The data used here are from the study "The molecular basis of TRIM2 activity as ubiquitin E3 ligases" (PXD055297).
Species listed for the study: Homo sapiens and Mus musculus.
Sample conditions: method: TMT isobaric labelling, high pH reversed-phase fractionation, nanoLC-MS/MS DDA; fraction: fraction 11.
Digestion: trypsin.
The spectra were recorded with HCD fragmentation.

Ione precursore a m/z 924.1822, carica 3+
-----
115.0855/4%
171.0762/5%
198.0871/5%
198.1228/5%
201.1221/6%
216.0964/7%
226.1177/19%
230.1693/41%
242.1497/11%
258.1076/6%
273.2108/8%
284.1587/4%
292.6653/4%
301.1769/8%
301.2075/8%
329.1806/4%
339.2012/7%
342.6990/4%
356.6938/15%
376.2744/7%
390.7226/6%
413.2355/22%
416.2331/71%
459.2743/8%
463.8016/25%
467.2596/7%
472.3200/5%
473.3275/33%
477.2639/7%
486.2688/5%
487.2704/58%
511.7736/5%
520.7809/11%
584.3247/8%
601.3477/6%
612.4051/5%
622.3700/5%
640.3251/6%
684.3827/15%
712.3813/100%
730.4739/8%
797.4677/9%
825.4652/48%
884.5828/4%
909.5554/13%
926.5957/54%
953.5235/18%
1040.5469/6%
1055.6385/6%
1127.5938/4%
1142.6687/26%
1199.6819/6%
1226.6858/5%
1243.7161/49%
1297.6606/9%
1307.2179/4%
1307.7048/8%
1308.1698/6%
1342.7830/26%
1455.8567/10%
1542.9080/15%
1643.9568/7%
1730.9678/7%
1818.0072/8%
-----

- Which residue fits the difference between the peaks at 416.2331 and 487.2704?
  Between the peaks lies a gap of 71.0373, matching alanine (A), for which the residue mass is 71.0371.

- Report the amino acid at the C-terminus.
  Lysine, K.

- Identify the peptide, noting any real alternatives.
  [+229.1629]-ADAPQIQSSTSLVTSEPVTRPK[+229.1629] (0.99)

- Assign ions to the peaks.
  y1 (376.2744); y2 (473.3275); y4 (730.4739); y6 (926.5957); y6²⁺ (463.8016); y7 (1055.6385); y8 (1142.6687); y9 (1243.7161); y9²⁺ (622.3700); y10 (1342.7830); y11 (1455.8567); y12 (1542.9080); y13 (1643.9568); y14 (1730.9678); y15 (1818.0072); b1 (301.2075); b2 (416.2331); b3 (487.2704); b4 (584.3247); b5 (712.3813); b6 (825.4652); b7 (953.5235); b8 (1040.5469); b9 (1127.5938); y3-NH3 (612.4051); y9-NH3 (1226.6858); b11-H2O (1297.6606); a1 (273.2108); a3 (459.2743); a5 (684.3827); a6 (797.4677); int QS-H2O (198.0871); int PQ-CO (198.1228); int SL (201.1221); int QS (216.0964); int PQ (226.1177); int QI (242.1497); int IQS (329.1806); int PQI (339.2012); int PQIQ (467.2596); cleaved tag (230.1693)

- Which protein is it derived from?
  Friend virus susceptibility protein 1 (Fv1, P70213, Mus musculus), residues 222 to 243; the same sequence is also encoded elsewhere (other genes: 3).

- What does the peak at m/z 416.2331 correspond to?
  The peak at m/z 416.2331 belongs to b2, i.e. the first 2 residues (AD), charge 1+.